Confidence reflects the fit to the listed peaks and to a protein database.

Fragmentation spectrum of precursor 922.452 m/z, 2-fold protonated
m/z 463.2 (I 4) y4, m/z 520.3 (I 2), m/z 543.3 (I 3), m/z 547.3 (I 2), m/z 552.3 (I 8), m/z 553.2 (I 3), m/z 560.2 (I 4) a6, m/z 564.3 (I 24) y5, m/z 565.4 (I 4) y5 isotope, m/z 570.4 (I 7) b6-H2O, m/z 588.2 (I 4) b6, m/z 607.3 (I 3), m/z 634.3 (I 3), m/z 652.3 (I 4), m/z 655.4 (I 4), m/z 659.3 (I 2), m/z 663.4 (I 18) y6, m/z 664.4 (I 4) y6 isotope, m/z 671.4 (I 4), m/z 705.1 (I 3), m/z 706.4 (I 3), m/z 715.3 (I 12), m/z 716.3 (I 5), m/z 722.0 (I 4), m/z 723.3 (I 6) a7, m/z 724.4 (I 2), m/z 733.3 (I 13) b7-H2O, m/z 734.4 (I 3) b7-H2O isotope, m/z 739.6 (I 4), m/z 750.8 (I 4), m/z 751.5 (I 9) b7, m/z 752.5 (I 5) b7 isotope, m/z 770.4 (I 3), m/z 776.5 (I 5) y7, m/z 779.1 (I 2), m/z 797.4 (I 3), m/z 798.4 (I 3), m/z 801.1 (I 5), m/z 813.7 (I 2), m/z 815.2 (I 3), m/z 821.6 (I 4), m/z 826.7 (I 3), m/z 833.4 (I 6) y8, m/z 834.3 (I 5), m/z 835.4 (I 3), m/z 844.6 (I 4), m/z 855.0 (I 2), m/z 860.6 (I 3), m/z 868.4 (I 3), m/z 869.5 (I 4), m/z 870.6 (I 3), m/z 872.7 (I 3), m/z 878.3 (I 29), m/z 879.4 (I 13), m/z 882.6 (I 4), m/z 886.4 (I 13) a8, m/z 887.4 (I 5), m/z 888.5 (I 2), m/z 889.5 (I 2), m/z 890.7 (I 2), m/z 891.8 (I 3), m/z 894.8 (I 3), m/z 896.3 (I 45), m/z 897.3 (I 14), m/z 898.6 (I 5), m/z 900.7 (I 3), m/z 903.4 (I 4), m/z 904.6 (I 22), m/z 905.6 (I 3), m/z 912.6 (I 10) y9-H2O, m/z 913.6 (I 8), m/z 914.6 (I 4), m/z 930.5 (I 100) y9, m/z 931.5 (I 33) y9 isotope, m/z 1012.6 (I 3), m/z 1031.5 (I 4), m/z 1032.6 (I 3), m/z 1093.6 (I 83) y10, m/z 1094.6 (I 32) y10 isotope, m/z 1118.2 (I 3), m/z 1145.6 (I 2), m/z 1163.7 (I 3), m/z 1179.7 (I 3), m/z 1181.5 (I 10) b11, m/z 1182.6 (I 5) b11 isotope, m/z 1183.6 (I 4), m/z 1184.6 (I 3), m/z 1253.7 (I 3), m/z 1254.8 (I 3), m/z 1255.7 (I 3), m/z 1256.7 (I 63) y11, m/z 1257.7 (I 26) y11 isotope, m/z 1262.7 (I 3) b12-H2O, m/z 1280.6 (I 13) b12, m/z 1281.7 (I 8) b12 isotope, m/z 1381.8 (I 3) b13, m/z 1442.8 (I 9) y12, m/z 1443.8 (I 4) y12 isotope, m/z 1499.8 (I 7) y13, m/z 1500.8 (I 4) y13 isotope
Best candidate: VGSTGWYYPGLVTSSNR (99%)
Monoisotopic mass: 1842.8901 Da | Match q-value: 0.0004 | Neutral mass: 1842.889 Da | Order not shown by the fragments: V1-T4, S14-R17

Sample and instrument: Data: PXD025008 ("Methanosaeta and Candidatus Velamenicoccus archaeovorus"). Experimental condition: run type: fraction series; organism: Methanosaeta and Candidatus Velamenicoccus archaeovorus (enrichment culture); material: cells; medium: methanogenic medium with limonene as carbon source; fraction: gel slice 10. The protein sample was treated with trypsin for digestion. Acquisition details: instrument LTQ Orbitrap Velos, fragmentation CID. Low-resolution MS/MS; allow 0.5 m/z on fragment masses.